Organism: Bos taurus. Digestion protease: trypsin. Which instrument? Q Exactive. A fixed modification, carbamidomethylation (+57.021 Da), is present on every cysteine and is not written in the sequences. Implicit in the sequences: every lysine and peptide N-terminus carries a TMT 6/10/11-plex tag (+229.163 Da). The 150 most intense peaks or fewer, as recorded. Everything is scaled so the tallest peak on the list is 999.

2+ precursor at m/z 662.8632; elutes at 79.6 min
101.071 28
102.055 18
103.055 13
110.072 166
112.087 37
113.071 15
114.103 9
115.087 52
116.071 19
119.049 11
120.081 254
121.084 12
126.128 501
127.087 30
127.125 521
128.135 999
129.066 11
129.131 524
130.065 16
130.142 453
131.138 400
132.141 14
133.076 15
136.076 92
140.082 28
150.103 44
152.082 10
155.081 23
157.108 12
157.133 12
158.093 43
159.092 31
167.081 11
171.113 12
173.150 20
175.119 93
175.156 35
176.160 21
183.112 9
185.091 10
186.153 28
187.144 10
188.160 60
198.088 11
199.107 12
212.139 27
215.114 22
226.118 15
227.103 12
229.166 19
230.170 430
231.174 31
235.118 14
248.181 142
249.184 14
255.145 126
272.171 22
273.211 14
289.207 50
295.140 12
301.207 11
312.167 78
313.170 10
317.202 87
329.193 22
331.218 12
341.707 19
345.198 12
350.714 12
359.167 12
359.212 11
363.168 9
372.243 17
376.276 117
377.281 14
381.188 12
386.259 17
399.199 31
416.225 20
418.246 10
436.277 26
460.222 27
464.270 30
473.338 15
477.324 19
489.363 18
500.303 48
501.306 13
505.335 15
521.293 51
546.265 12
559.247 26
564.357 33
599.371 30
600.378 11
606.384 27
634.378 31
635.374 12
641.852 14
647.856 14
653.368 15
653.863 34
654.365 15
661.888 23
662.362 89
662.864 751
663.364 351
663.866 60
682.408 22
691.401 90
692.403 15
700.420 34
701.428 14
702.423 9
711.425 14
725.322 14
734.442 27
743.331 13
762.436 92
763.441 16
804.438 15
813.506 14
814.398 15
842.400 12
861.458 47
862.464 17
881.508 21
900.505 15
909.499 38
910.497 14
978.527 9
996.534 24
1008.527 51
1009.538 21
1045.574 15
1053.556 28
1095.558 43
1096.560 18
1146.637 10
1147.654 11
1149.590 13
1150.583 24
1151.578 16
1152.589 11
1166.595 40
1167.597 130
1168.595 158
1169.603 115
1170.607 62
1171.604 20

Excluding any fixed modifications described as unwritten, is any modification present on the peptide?
No modification to report.

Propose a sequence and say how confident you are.
SFGLGAFSGPR (0.99)

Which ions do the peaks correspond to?
128.14	reporter ion
662.86	p++
129.13	reporter ion
127.13	reporter ion
126.13	reporter ion
130.14	reporter ion
230.17	intact tag
131.14	reporter ion
663.36	p++ 13C
120.08	imm. F
255.15	y2-NH3+
175.12	y1+
762.44	b6+
691.40	b5+
317.20	b1+
312.17	y3-NH3+
663.87	p++ 13C2
521.29	b3+
1008.53	y10+
289.21	a1+
861.46	y9+
158.09	y1-NH3+
909.50	b7+
112.09	imm. R-NH3
653.86	p-H2O++
231.17	intact tag 13C
634.38	b4+
399.20	y4-NH3+
464.27	b2+
1053.56	b9+
606.38	a4+
734.44	a6+
436.28	a2+
996.53	b8+
272.17	y2+
329.19	y3+
881.51	a7+
1009.54	y10+ 13C
416.23	y4+
862.46	y9+ 13C
763.44	b6+ 13C
692.40	b5+ 13C
804.44	y8+
654.37	p-H2O++ 13C
910.50	b7+ 13C
132.14	reporter ion 13C
121.08	imm. F 13C
546.27	y5-NH3+
157.11	y1-H2O+
313.17	y3-NH3+ 13C
363.17	int(GAFS)
978.53	b8-H2O+

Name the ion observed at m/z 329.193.
What appears at m/z 329.193 is y3+, namely the last 3 residues (GPR), charge 1+.

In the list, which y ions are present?
y1, y2, y3, y4, y8, y9 and y10.

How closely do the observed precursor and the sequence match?
The calculated m/z is 662.8642, so the error is -1.5 ppm.